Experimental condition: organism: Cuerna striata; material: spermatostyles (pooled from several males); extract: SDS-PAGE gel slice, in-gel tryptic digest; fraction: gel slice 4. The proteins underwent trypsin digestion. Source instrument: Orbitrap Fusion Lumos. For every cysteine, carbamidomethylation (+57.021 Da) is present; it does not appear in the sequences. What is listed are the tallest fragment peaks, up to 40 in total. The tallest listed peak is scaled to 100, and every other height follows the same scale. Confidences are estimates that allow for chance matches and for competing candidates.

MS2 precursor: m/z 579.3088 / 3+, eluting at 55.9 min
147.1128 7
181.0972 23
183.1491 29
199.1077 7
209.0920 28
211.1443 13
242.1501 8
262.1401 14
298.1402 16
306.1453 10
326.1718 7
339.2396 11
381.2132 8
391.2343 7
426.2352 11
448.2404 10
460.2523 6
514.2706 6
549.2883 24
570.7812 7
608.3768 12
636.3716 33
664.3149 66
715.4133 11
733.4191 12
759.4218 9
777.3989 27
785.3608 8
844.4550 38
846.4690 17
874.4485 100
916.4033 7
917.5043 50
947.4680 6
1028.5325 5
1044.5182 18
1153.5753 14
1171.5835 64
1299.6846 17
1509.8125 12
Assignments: [(874.4485, "y8"), (664.3149, "y6"), (1171.5835, "y11"), (844.4550, "b8-H2O"), (636.3716, "int. PLKPAE"), (183.1491, "int. PL-CO"), (209.0920, "b2-H2O"), (777.3989, "y7"), (549.2883, "y5"), (1299.6846, "y12"), (298.1402, "int. PAE"), (262.1401, "y2"), (1153.5753, "y11-H2O"), (211.1443, "int. PL"), (733.4191, "b7"), (1509.8125, "y14"), (339.2396, "int. PLK"), (426.2352, "int. KPAE"), (715.4133, "b7-H2O"), (306.1453, "b3-H2O"), (448.2404, "y4"), (199.1077, "a2"), (326.1718, "int. PID"), (147.1128, "y1")]
Leading candidate: EPPLKPAEPIDTSVDK
Assignment confidence: 99%
Modifications: none; Formula: C77H126N18O27; Calculated monoisotopic mass: 1734.9040 Da; Mass error: +0.3 ppm; Share of listed intensity explained: 75%; Bonds covered: 11 of 15; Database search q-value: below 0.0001; Source protein: Inorganic pyrophosphatase (g.23626, A0A1B6EPR7); Observed mass: 1734.905 Da; Order taken from the database: E1-P2, P3-L4, P6-A7, S13-V14